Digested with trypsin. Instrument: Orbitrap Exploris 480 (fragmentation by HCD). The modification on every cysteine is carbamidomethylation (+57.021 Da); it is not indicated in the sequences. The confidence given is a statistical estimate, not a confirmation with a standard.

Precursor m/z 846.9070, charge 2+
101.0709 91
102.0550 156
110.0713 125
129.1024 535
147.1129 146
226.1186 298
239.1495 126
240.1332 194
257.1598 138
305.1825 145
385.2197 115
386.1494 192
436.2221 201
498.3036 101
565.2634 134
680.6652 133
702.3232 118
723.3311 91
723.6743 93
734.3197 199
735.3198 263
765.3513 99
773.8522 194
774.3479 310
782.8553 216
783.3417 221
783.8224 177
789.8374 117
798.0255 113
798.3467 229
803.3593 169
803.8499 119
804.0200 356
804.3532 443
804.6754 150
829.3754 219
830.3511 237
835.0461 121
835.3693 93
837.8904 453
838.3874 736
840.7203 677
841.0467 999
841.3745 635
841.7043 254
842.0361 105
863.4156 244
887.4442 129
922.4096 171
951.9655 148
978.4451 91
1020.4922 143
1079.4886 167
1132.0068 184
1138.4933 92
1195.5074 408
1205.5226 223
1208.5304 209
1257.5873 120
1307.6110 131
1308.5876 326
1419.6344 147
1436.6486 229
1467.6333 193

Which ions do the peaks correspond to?
147.1129 is y1 | 305.1825 is y3 | 436.2221 is y4 | 565.2634 is y5 | 702.3232 is y6 | 922.4096 is y8 | 1138.4933 is y10 | 1195.5074 is y11 | 1308.5876 is y12 | 1436.6486 is y13 | 782.8553 is y14^2 | 257.1598 is b2 | 385.2197 is b3 | 498.3036 is b4 | 1257.5873 is b11 | 723.3311 is b13^2 | 773.8522 is b14^2 | 129.1024 is y1-H2O | 1419.6344 is y13-NH3 | 774.3479 is y14-NH3^2 | 239.1495 is b2-H2O | 240.1332 is b2-NH3 | 838.3874 is prec-NH3^2 | 101.0709 is immonium Q | 102.0550 is immonium E | 110.0713 is immonium H

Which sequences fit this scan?
* KQQLGSEGYHEMGTK (high, 99%)

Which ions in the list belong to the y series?
y1, y3, y4, y5, y6, y8, y10, y11, y12, y13 and y14.